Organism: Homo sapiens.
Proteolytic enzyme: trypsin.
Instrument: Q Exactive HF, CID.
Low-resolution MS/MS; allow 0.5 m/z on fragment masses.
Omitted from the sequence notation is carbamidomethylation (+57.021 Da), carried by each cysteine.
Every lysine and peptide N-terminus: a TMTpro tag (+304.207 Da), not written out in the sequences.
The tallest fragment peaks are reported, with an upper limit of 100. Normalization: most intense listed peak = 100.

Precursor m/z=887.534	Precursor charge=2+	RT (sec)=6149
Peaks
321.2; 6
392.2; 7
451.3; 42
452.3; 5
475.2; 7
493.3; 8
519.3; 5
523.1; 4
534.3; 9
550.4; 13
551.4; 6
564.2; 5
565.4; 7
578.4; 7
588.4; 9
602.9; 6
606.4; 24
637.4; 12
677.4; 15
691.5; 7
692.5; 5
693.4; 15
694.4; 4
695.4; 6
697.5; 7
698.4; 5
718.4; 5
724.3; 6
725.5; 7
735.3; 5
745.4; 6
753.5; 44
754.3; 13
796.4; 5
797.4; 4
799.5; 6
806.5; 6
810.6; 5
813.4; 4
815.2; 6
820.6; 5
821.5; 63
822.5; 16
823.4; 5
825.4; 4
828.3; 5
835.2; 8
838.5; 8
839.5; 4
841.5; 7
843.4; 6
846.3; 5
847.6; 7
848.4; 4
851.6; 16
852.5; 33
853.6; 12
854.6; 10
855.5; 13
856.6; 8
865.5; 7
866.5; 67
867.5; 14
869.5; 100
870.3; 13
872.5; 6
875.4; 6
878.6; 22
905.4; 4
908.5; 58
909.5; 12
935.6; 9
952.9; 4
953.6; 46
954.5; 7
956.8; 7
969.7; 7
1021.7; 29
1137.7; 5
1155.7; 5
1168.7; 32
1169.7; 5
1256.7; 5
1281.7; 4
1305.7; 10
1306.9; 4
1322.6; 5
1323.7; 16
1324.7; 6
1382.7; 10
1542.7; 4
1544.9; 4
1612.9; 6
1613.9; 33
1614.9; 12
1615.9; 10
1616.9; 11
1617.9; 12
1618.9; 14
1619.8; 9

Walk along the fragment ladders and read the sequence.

Precursor at m/z 887.534 and 2+, hence neutral mass 1773.053 Da.

y series read C-terminus first; origin at water plus a proton (19.018):
y1 451.3: +432.3 = K(+304.21)
y2 550.4: +99.1 = V
y3 637.4: +87.0 = S
y4 724.3: +86.9 = S
y5 821.5: +97.2 = P
y6 908.5: +87.0 = S
y7 1021.7: +113.2 = L/I
y8 1168.7: +147.0 = F
y9 1281.7: +113.0 = L/I
y10 1382.7: +101.0 = T
Last y ion to MH+: 391.4 = S with the terminal +304.21

b-ion ladder, read starting at the N-terminus, from a single proton (1.007):
b1 392.2: +391.2 = S with the terminal +304.21
b2 493.3: +101.1 = T
b3 606.4: +113.1 = L/I
b4 753.5: +147.1 = F
b5 866.5: +113.0 = L/I
b6 953.6: +87.1 = S
b8 1137.7: +184.1 = a gap (could be A + L/I, or P + S, in either order)
b? 1323.7: +186.0 = a gap (could be W, or A + D, or E + G, or S + V, in either order)
Whole peptide (MH+, less water) minus the last b ion: 432.4 = K(+304.21)

STIFISPSSVK, calculated mass 1773.053 Da, is the peptide that was matched. The ladders do not distinguish L from I.

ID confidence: firm
Peak assignments: 451.3 is y1, 550.4 is y2, 637.4 is y3, 724.3 is y4, 821.5 is y5, 908.5 is y6, 1021.7 is y7, 1168.7 is y8, 1281.7 is y9, 1382.7 is y10, 392.2 is b1, 493.3 is b2, 606.4 is b3, 753.5 is b4, 866.5 is b5, 953.6 is b6, 1137.7 is b8, 1323.7 is b10, 475.2 is b2-H2O, 588.4 is b3-H2O, 935.6 is b6-H2O, 1305.7 is b10-H2O, 578.4 is a3, 725.5 is a4, 838.5 is a5, 878.6 is p-H2O^2, 452.3 is y1 iso1, 551.4 is y2 iso1, 754.3 is b4 iso1, 822.5 is y5 iso1, 867.5 is b5 iso1, 909.5 is y6 iso1, 954.5 is b6 iso1, 1169.7 is y8 iso1, 1306.9 is b10-H2O iso1, 1324.7 is b10 iso1